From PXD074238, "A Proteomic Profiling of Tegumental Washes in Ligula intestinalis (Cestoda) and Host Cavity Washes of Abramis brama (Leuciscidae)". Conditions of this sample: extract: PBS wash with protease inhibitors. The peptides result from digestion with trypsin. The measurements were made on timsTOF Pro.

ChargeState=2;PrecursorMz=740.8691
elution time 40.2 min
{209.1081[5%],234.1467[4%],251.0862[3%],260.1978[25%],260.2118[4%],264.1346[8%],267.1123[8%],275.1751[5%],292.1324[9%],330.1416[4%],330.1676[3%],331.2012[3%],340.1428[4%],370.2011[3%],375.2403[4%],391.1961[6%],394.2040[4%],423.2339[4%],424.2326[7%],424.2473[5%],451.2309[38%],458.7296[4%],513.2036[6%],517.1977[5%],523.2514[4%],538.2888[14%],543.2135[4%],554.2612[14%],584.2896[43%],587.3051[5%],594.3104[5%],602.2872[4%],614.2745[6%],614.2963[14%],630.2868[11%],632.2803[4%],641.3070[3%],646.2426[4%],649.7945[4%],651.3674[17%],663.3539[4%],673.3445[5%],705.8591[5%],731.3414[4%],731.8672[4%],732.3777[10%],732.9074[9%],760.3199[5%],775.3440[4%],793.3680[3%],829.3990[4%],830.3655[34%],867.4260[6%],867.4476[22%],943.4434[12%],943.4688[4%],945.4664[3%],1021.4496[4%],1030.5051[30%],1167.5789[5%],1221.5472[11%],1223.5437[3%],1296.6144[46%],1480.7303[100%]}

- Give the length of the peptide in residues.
  It has 12 residues.

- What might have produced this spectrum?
  1. ALEHYTDLYDIK (0.99)

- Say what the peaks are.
  260.1978: y(2), 330.1676: internal TDL, 423.2339: a(4), 451.2309: b(4), 538.2888: y(4), 584.2896: y(9)^2+, 614.2963: b(5), 651.3674: y(5), 731.8672: p-18^2+, 830.3655: b(7), 867.4476: y(7), 1030.5051: y(8), 1167.5789: y(9), 1221.5472: b(10), 1296.6144: y(10), 1480.7303: p

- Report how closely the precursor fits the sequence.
  From the calculated m/z, 740.8696, an error of -0.6 ppm follows.